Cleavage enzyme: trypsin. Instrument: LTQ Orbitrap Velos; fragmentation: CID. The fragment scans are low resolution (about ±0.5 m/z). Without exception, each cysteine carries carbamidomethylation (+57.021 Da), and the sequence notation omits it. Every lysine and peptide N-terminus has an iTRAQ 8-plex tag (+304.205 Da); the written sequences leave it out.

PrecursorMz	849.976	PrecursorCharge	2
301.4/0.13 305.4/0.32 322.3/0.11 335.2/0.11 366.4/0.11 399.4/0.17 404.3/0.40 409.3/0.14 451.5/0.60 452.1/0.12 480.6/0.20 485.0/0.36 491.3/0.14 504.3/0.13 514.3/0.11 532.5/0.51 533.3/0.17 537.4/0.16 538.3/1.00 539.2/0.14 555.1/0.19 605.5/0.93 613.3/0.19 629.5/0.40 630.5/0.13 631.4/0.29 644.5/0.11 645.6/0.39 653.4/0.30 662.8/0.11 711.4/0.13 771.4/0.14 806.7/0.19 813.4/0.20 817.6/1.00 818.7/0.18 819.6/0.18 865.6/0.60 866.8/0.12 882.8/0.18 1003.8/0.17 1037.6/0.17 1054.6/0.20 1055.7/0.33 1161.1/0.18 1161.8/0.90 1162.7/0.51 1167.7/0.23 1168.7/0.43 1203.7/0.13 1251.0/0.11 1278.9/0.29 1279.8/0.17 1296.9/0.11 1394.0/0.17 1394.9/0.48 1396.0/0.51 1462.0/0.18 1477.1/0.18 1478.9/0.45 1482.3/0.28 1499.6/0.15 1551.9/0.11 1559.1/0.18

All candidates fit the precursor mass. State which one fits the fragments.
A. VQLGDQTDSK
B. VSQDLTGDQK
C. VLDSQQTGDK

Answer: A
b and y ions that find a matching peak: 11 for A, 3 for B and 3 for C.

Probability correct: 99%
Fragment annotation: {"404.3": "b1+", "451.5": "y1+", "504.3": "a2+", "514.3": "b2-H2O+", "532.5": "b2+", "538.3": "y2+", "539.2": "y2+ iso1", "645.6": "b3+", "653.4": "y3+", "817.6": "b5+", "818.7": "b5+ iso1", "882.8": "y5+", "1037.6": "y7-NH3+", "1054.6": "y7+", "1161.8": "b8+", "1162.7": "b8+ iso1", "1167.7": "y8+"}